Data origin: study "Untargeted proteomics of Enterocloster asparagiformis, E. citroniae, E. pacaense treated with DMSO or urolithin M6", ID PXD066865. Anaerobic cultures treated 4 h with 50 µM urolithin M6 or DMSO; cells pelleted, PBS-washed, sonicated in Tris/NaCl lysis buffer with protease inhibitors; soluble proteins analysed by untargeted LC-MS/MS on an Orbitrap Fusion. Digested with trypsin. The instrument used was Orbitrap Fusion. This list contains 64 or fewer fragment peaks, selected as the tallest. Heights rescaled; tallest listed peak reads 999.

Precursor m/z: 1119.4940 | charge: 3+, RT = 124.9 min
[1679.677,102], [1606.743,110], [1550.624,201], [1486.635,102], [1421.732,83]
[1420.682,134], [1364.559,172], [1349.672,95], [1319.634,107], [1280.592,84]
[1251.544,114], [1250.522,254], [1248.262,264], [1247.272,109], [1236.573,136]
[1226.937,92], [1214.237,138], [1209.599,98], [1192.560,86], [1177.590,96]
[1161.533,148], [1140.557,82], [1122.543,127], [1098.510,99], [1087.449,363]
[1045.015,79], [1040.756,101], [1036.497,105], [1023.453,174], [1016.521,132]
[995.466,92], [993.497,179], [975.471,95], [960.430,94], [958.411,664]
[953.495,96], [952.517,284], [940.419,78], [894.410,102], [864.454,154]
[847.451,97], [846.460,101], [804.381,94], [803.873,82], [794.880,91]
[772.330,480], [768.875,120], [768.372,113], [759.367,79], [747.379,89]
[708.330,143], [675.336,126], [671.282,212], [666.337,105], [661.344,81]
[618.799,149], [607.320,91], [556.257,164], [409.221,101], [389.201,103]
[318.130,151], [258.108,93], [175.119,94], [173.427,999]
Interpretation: ELHGGIGTVEENLADAAEGENYEWTDM[Oxidation]YAR, probability 0.99
Mods: oxidation on M27 | Formula: C143H210N38O54S | Calculated monoisotopic mass: 3355.4575 Da | Bond coverage: 18 of 29 | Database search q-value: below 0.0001 | From protein: Rubrerythrin (CLOSTASPAR_06525, C0DB70) | Location: 64-93 | Organism: [Clostridium] asparagiforme | Measured neutral mass: 3355.460 Da | Order taken from the database: E1-I6, G7-V9, A14-D15, G19-E20, Y28-A29
What each peak is: 958.411 is y7 | 772.330 is y6 | 1087.449 is y8 | 1250.522 is y9 | 671.282 is y5 | 1550.624 is y12 | 993.497 is b10 | 1023.453 is y8-CH4SO | 1364.559 is y10 | 556.257 is y4 | 864.454 is b9 | 618.799 is b12++ | 708.330 is y6-CH4SO | 1236.573 is b12 | 1122.543 is b11 | 675.336 is b13++ | 768.875 is b15++ iso1 | 768.372 is b15++ | 666.337 is b13-H2O++ | 1679.677 is y13 | 894.410 is y7-CH4SO | 846.460 is b9-H2O | 409.221 is y3 | 1349.672 is b13 | 175.119 is y1 | 258.108 is internal ADA | 607.320 is b6 | 794.880 is b16-H2O++ | 747.379 is b8-H2O | 759.367 is b15-H2O++